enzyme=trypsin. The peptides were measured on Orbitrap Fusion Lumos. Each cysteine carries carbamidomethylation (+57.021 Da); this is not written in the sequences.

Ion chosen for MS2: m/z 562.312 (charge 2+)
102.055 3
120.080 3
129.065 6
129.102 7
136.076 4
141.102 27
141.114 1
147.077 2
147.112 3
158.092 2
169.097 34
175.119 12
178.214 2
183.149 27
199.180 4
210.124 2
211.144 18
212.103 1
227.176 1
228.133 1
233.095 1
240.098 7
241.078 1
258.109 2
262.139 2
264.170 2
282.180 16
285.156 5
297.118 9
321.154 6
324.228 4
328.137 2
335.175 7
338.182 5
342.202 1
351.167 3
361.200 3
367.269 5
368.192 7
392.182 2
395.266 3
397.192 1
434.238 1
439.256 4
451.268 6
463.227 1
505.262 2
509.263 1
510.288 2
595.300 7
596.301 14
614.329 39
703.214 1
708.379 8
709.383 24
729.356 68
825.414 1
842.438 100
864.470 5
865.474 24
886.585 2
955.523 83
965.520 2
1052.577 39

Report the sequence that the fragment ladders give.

The 2+ precursor ion, m/z 562.312, has neutral mass 1122.609 Da.

y series read C-terminus first; origin at water plus a proton (19.018):
y1 175.119: +156.101 = R
y2 338.182: +163.063 = Y
y3 451.268: +113.086 = L/I
y4 614.329: +163.061 = Y
y5 729.356: +115.027 = D
y6 842.438: +113.082 = L/I
y7 955.523: +113.085 = L/I
y8 1052.577: +97.054 = P
What is left from the last y ion to MH+: 71.04 = A

The b-ion series, read from the N-terminus, with a start of 1.007 (one proton):
b2 169.097: +168.090 = a gap that may be A + P (this step gives no order)
b3 282.180: +113.083 = L/I
b4 395.266: +113.086 = L/I
b5 510.288: +115.022 = D

The match is APLLDYIYR (calculated mass 1122.607 Da). These steps cannot tell L from I.

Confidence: confident
Annotated peaks: 136.076 -> immonium Y, 141.102 -> a2, 158.092 -> y1-NH3, 169.097 -> b2, 175.119 -> y1, 183.149 -> int PL-CO, 199.180 -> int LL-CO, 211.144 -> int PL, 227.176 -> int LL, 264.170 -> b3-H2O, 282.180 -> b3, 321.154 -> y2-NH3, 324.228 -> int PLL, 338.182 -> y2, 342.202 -> int LLD, 367.269 -> a4, 392.182 -> int LDY, 395.266 -> b4, 434.238 -> y3-NH3, 439.256 -> int PLLD, 451.268 -> y3, 505.262 -> int LLDY, 510.288 -> b5, 614.329 -> y4, 729.356 -> y5, 825.414 -> y6-NH3, 842.438 -> y6, 955.523 -> y7, 1052.577 -> y8